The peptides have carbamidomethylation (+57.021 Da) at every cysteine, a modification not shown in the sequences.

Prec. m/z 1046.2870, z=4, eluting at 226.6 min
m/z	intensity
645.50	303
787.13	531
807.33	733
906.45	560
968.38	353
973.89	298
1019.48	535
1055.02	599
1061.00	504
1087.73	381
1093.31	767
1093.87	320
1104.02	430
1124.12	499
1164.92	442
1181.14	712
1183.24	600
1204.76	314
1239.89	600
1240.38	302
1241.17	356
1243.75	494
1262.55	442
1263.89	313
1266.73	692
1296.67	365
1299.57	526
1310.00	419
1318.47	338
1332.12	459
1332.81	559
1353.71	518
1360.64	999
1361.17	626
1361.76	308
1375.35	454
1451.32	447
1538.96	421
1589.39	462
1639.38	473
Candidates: {"LFNDDYFQPLRDELAVVAEELNAGSIEQVVYAWVLR": "high, 90%"}
Modifications: none
Chemical formula: C192H289N47O58
Precursor error: +1.9 ppm
Protein match: Oxidoreductase YdhF (ydhF, P76187)
Residues: 217-252
Taxon: Escherichia coli
Observed mass: 4181.119 Da
Order not fixed by the main ion series: L1-E19, S25-I26, E27-Q28, Y31-R36
Matched peaks:
y6 807.33
y7 906.45
y17++ 973.89
b20++ 1183.24
b21++ 1239.89
y10 1262.55
b22++ 1296.67
b23++ 1332.12
b24++ 1360.64
b28++ 1589.39

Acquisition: This one is from Escherichia coli. Recorded for this sample: material: cells. Protein cleavage by trypsin. Instrument used: LTQ Orbitrap Elite. Fragment m/z values are accurate only to about 0.5.